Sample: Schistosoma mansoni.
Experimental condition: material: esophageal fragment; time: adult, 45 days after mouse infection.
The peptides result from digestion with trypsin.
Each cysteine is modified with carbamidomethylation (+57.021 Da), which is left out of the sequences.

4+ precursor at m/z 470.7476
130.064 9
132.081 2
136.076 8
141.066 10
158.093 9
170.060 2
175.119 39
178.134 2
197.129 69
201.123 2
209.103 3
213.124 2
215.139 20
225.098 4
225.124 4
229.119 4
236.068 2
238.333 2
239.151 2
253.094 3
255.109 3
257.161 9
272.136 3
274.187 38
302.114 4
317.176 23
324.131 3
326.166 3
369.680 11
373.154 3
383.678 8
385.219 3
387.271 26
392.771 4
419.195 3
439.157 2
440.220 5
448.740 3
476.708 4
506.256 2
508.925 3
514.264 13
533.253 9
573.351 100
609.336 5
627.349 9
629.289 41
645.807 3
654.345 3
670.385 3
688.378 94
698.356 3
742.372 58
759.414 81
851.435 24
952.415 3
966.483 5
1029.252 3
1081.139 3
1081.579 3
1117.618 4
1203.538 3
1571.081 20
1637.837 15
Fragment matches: y1 +R = 175.119; y2 +V = 274.187; y3 +L = 387.271; y4 +W = 573.351; y5 +D = 688.378; y6 +A = 759.414; y7²⁺ +H = 448.740; y8²⁺ +D = 506.256; y12³⁺ = 508.925; y13 +L = 1637.837; b5 = 627.349; y1-NH3 = 158.093; y2-NH3 = 257.161; b2-H2O = 225.124; b5-H2O = 609.336; b8-H2O = 966.483; b11-NH3²⁺ = 645.807; a2 = 215.139; int LD-CO = 201.123; int HA = 209.103; int DH-CO = 225.098; int LD = 229.119; int DH = 253.094; int DR = 272.136; int DW = 302.114; int DHA = 324.131; int LDR = 385.219; int DHAD = 439.157; int DRLE = 514.264
Candidate: ELLDRLEDHADWLVR (confidence 0.99)
Modifications: none
Elemental formula: C83H130N24O26
Theoretical neutral mass: 1878.9588 Da
Precursor error: +1.3 ppm
Explained intensity: 59%
Cleavages seen: 11 of 14
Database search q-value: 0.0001
From protein: Surfeit locus protein, putative (A0A3Q0KTC7)
Protein positions: 13-27
Organism: Schistosoma mansoni
Stretches of unproven order: E1-L2, D4-R5, L6-E7